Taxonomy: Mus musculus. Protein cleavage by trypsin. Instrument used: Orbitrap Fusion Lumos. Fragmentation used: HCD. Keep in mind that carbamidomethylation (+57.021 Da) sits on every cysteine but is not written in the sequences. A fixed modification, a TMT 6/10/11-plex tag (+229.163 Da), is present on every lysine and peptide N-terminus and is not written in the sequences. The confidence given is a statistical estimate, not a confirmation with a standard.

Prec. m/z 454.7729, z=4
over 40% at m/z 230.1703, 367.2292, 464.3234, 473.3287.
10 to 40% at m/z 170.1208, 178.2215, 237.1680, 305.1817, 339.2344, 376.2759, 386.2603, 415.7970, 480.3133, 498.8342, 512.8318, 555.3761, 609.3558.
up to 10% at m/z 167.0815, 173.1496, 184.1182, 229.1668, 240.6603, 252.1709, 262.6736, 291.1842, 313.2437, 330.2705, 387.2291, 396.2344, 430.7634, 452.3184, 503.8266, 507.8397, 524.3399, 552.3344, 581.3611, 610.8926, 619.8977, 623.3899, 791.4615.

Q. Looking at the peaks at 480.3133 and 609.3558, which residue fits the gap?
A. The difference is 129.0425, which corresponds to glutamate (E), residue mass 129.0426.

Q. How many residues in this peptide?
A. 9 amino acid residues.

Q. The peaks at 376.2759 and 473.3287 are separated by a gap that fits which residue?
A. The gap equals 97.0528 and corresponds to proline (P), which has a residue mass of 97.0528.

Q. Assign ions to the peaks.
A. [(376.2759, "y1"), (473.3287, "y2"), (237.1680, "y2^2+"), (415.7970, "y3^2+"), (464.3234, "y4^2+"), (367.2292, "b1"), (184.1182, "b1^2+"), (480.3133, "b2"), (240.6603, "b2^2+"), (609.3558, "b3"), (305.1817, "b3^2+"), (498.8342, "y5-H3PO4^2+"), (555.3761, "y6-H3PO4^2+"), (619.8977, "y7-H3PO4^2+"), (791.4615, "b5-H3PO4"), (396.2344, "b5-H3PO4^2+"), (623.3899, "b7-H3PO4^2+"), (339.2344, "a1"), (452.3184, "a2"), (581.3611, "a3"), (230.1703, "cleaved tag")]

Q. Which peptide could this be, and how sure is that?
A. HLELS[Phospho]PKPK, confident, 99%